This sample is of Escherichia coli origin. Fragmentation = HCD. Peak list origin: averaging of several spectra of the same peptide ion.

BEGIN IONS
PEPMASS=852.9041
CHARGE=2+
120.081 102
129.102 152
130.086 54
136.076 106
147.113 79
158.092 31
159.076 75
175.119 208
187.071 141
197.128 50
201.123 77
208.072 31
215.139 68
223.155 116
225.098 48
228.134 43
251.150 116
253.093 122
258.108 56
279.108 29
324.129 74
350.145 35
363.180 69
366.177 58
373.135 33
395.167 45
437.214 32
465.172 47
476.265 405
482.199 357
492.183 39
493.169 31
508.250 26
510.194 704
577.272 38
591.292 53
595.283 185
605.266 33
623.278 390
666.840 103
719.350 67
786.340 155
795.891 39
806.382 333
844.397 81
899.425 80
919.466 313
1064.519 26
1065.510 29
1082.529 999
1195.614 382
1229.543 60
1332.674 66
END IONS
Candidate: DAADHIYLSQDLGMR
Estimated confidence: 0.99
PTMs: none
Calculated mass: 1703.7937 Da
Matched intensity: 88%
Species: Escherichia coli
Order taken from the database: D1-A2, G13-M14
Peak identities:
175.119	y1
363.180	y3
476.265	y4
591.292	y5
719.350	y6
806.382	y7
919.466	y8
1082.529	y9
1195.614	y10
1332.674	y11
666.840	y11++
187.071	b2
258.108	b3
373.135	b4
510.194	b5
623.278	b6
786.340	b7
899.425	b8
1229.543	b11
158.092	y1-NH3
1064.519	y9-H2O
1065.510	y9-NH3
492.183	b5-H2O
605.266	b6-H2O
159.076	a2
482.199	a5
595.283	a6
844.397	parent-NH3++
201.123	internal LS
223.155	internal HI-CO
225.098	internal DH-CO
251.150	internal HI
253.093	internal DH
324.129	internal ADH
366.177	internal DHI
395.167	internal AADH
437.214	internal ADHI
136.076	Imm-Y